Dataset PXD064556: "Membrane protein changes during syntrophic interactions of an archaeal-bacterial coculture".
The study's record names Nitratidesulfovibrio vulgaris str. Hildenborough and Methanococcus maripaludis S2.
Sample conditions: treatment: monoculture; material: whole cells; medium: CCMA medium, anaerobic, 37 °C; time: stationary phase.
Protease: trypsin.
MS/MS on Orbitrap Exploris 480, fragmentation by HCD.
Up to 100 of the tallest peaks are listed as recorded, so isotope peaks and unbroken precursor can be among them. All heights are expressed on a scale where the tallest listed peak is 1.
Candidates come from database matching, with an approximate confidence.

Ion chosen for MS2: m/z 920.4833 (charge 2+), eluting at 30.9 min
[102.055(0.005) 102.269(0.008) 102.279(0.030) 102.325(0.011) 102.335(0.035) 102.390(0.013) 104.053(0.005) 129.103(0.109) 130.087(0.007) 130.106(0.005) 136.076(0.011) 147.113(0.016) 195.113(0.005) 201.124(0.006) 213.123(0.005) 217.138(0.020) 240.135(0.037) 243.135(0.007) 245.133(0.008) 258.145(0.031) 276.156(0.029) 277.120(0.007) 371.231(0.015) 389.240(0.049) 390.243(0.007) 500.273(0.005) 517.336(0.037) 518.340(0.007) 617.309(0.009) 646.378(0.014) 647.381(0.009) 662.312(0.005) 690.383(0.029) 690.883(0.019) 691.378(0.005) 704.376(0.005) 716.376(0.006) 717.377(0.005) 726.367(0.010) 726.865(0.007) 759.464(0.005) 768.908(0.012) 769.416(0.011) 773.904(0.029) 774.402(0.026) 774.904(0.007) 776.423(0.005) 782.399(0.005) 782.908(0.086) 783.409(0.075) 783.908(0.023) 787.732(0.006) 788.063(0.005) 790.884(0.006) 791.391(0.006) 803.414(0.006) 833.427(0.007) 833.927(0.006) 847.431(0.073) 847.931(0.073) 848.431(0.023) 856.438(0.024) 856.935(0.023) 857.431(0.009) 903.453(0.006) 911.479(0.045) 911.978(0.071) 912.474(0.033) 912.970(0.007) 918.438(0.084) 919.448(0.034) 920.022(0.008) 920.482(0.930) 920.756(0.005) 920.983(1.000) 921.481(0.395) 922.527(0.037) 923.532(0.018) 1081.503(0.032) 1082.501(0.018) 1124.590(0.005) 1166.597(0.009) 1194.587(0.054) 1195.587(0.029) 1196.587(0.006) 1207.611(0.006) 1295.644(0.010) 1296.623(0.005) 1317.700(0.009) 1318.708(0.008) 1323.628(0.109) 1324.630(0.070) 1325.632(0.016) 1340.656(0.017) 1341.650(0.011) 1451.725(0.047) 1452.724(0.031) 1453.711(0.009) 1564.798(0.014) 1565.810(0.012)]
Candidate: MITDRVSDYLEKIEK
How sure: 99%
PTMs: none; Chemical formula: C80H134N20O27S; Calculated monoisotopic mass: 1838.9448 Da; Mass error: +3.9 ppm; Backbone bonds with an ion: 12 of 14; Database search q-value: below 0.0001; Protein: Glutamyl-tRNA(Gln) amidotransferase subunit A (gatA, Q6LX43); Protein positions: 1-15; Measured neutral mass: 1838.952 Da
Peak identities: y1 = 147.11, y2 = 276.16, y3 = 389.24, y4 = 517.34, y5 = 646.38, y6 = 759.46, y7 = 922.53, y9 = 1124.59, y11^2 = 690.38, b2 = 245.13, b5 = 617.31, b6 = 716.38, b7 = 803.41, b8 = 918.44, b9 = 1081.50, b10 = 1194.59, b11 = 1323.63, b11^2 = 662.31, b12 = 1451.73, b12^2 = 726.37, b13 = 1564.80, b13^2 = 782.91, b14^2 = 847.43, y1-H2O = 129.10, y1-NH3 = 130.09, y2-H2O = 258.15, y3-H2O = 371.23, b13-H2O^2 = 773.90, a2 = 217.14, a10 = 1166.60, precursor-H2O^2 = 911.48, precursor-NH3^2 = 911.98, precursor^2 = 920.48, LE internal = 243.14, EKIE internal = 500.27, immonium E = 102.06, immonium M = 104.05, immonium Y = 136.08, y1-H2O M+1 = 130.11, y3 M+1 = 390.24, y4 M+1 = 518.34, y5 M+1 = 647.38, y11^2 M+1 = 690.88, b6 M+1 = 717.38, b12^2 M+1 = 726.87, b13-H2O^2 M+1 = 774.40, b13-H2O^2 M+2 = 774.90, b13^2 M+1 = 783.41, b13^2 M+2 = 783.91, b14^2 M+1 = 847.93, b14^2 M+2 = 848.43, precursor-NH3^2 M+1 = 912.47, precursor-NH3^2 M+2 = 912.97, b8 M+1 = 919.45, precursor^2 M+1 = 920.98, precursor^2 M+2 = 921.48, y7 M+1 = 923.53, b9 M+1 = 1082.50, b10 M+1 = 1195.59, b10 M+2 = 1196.59, b11 M+1 = 1324.63, b11 M+2 = 1325.63, b12 M+1 = 1452.72, b13 M+1 = 1565.81